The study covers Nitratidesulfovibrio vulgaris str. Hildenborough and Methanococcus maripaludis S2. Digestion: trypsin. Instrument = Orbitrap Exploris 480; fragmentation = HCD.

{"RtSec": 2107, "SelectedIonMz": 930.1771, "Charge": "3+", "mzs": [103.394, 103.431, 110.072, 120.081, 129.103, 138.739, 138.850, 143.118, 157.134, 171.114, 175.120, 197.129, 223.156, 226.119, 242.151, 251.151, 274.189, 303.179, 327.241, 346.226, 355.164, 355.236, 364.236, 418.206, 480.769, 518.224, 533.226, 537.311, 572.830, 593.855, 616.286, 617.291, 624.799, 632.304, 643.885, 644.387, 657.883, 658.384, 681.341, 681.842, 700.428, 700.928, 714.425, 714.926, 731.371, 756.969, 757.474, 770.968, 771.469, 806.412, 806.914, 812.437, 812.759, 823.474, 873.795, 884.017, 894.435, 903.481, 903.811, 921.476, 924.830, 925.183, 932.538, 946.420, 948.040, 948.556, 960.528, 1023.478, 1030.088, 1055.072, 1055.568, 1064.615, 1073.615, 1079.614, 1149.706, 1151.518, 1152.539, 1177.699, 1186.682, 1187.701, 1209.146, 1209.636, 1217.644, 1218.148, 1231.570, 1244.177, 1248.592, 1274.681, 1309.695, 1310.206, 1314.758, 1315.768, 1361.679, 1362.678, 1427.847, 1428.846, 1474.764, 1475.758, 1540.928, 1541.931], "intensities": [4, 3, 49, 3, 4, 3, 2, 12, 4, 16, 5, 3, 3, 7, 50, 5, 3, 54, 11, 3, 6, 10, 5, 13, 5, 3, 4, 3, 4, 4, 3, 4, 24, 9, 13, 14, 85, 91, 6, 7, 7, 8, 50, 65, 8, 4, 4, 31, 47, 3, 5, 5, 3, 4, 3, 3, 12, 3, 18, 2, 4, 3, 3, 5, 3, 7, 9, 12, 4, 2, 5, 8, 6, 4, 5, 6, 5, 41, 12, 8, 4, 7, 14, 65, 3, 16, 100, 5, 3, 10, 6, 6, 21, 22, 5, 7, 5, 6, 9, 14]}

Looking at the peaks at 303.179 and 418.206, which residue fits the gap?
Gap of 115.027 observed, consistent with residue mass 115.027 for aspartate (D).

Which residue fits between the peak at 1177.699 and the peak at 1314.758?
The spacing comes out at 137.059. That corresponds to histidine (H), residue mass 137.059.

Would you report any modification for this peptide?
The answer is no.

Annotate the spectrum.
mz,ion
1248.592,y(10)
658.384,b(12)^2+ isotope
657.883,b(12)^2+
714.926,b(13)^2+ isotope
303.179,y(2)
714.425,b(13)^2+
242.151,b(3)
110.072,immonium H
771.469,b(14)^2+ isotope
1177.699,b(11)
770.968,b(14)^2+
624.799,y(10)^2+
1362.678,y(11) isotope
1361.679,y(11)
171.114,b(2)
1217.644,y(20)^2+
1541.931,b(14) isotope
418.206,y(3)
894.435,y(7)
1023.478,y(8)
143.118,a(2)
327.241,a(4)
355.236,b(4)
1540.928,b(14)
632.304,y(5)
731.371,y(6)
1064.615,b(10)
1428.846,b(13) isotope
226.119,internal-PQ
681.842,y(11)^2+ isotope
1315.768,b(12) isotope
681.341,y(11)^2+
1475.758,y(12) isotope
355.164,internal-PQE
1314.758,b(12)
175.120,y(1)
251.151,internal-IH
806.914,y(13)^2+ isotope
1055.568,y(17)^2+ isotope
1474.764,y(12)
1427.847,b(13)
364.236,internal-IHI
1149.706,a(11)
806.412,y(13)^2+
903.481,y(15)-H2O^2+
518.224,internal-PQEY
616.286,y(10)-NH3^2+
1309.695,y(22)^2+
223.156,internal-IH-CO
1231.570,y(10)-NH3
948.040,b(17)^2+
1055.072,y(17)^2+

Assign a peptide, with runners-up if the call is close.
AVAIPLDREVIHILPQEYVVDDQR
Chance of being right: 99%

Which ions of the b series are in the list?
b2, b3, b4, b10, b11, b12, b13, b14 and b17.

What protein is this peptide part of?
Cell division protein FtsA (ftsA, Q728V2, Nitratidesulfovibrio vulgaris), residues 114 to 137.

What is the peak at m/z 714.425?
The identity of the m/z 714.425 peak is b(13)^2+: the first 13 residues (AVAIPLDREVIHI), charge 2+.

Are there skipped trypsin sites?
1, after R8.